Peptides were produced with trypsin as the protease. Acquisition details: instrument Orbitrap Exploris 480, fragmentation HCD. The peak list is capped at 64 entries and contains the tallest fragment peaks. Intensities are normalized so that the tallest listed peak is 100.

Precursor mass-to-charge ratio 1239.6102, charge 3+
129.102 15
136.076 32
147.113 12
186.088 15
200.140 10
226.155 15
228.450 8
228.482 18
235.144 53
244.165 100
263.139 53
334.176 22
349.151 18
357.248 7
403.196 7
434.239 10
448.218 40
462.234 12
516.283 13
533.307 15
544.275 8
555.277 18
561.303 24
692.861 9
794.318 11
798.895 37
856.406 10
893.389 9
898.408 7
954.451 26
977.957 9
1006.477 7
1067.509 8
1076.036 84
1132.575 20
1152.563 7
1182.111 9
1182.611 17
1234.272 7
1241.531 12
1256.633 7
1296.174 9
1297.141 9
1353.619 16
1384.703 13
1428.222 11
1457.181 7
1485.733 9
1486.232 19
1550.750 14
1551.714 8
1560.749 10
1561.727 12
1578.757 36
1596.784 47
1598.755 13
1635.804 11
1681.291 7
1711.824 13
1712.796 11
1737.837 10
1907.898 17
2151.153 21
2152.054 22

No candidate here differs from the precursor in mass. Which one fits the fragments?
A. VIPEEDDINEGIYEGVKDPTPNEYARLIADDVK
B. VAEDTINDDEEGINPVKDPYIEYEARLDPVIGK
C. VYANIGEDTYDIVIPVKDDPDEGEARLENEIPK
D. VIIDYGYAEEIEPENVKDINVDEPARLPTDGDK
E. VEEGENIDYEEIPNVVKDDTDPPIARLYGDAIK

The peptide is VYANIGEDTYDIVIPVKDDPDEGEARLENEIPK (C).

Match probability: 99%
Explained peaks:
  129.102 y1-18
  136.076 imm(Y)
  147.113 y1
  186.088 internal AN
  226.155 y2-18
  235.144 a2
  244.165 y2
  263.139 b2
  334.176 b3
  349.151 internal YAN
  357.248 y3
  448.218 b4
  462.234 internal YANI
  533.307 a5
  544.275 b5-17
  555.277 internal PVKDD
  561.303 b5
  692.861 y12(2+)
  798.895 y14(2+)
  856.406 y15(2+)
  977.957 y17(2+)
  1067.509 y19-17(2+)
  1076.036 y19(2+)
  1132.575 y20(2+)
  1182.111 y21(2+)
  1182.611 y21(2+) 13C
  1241.531 b11
  1296.174 y23(2+)
  1384.703 y12
  1428.222 y25(2+)
  1485.733 y26(2+)
  1486.232 b27-17(2+)
  1550.750 b28-17(2+)
  1578.757 y28(2+)
  1596.784 y14
  1711.824 y15